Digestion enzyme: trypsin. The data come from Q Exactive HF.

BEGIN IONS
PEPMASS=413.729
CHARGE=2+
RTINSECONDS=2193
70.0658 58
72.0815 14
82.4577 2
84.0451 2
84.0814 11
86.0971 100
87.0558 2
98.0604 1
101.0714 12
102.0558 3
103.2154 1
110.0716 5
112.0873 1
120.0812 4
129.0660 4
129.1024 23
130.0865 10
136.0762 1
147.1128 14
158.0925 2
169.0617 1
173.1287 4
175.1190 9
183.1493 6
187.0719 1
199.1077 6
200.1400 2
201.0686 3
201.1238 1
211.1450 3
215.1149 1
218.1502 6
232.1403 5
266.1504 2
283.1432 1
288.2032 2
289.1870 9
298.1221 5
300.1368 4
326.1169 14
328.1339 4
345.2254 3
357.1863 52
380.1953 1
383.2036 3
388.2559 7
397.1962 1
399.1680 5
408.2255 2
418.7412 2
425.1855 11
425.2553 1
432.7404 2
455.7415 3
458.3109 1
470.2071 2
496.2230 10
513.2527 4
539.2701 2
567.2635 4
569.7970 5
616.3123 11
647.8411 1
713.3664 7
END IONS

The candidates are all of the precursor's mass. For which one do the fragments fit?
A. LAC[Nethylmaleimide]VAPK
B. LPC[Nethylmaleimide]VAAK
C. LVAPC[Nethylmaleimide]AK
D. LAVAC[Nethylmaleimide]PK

B, sequence LPC[Nethylmaleimide]VAAK. Matches among the b and y ions: 3 for A, 8 for B, 4 for C and 3 for D.

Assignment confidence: almost certain
Fragment ions: 70.0658 (imm. P); 72.0815 (imm. V); 84.0814 (imm. K-NH3); 86.0971 (imm. L/I); 129.1024 (y1-H2O+); 130.0865 (y1-NH3+); 147.1128 (y1+); 183.1493 (a2+); 200.1400 (y2-H2O+); 201.1238 (y2-NH3+); 211.1450 (b2+); 218.1502 (y2+); 289.1870 (y3+); 298.1221 (internal PC[Nethylmaleimide]-CO); 300.1368 (internal C[Nethylmaleimide]V-CO); 326.1169 (internal PC[Nethylmaleimide]); 328.1339 (internal C[Nethylmaleimide]V); 357.1863 (y6++); 388.2559 (y4+); 399.1680 (internal C[Nethylmaleimide]VA); 425.1855 (internal PC[Nethylmaleimide]V); 470.2071 (internal C[Nethylmaleimide]VAA); 496.2230 (internal PC[Nethylmaleimide]VA); 567.2635 (internal PC[Nethylmaleimide]VAA); 616.3123 (y5+); 713.3664 (y6+)